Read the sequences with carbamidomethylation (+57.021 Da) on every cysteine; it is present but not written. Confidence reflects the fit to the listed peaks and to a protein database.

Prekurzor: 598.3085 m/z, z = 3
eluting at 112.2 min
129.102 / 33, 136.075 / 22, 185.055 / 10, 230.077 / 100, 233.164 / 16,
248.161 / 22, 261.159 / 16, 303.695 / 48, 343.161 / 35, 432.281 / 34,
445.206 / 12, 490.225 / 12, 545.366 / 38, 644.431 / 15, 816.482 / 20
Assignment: DNIFIMENGDVLALTK
P(correct): 99%
PTMs: none; Precursor error: -2.2 ppm; Bond coverage: 8 of 15; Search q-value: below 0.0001; Protein match: Ribonuclease J (rnj, A0AAX1K145); Measured neutral mass: 1791.904 Da
Marked peaks: 230.077 (b2), 545.366 (y5), 343.161 (b3), 432.281 (y4), 129.102 (y1-H2O), 248.161 (y2), 816.482 (y8), 261.159 (internal IF), 233.164 (internal IF-CO), 644.431 (y6), 490.225 (b4)

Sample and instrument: The material is from Streptococcus mutans serotype C. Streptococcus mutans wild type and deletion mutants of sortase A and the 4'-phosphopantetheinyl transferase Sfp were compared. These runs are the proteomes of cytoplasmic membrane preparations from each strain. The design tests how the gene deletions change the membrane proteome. Experimental condition: material: cytoplasmic membrane; medium: Terleckyj defined medium; genotype: srtA deletion. The proteins were cleaved with trypsin. Data were collected on Q Exactive HF.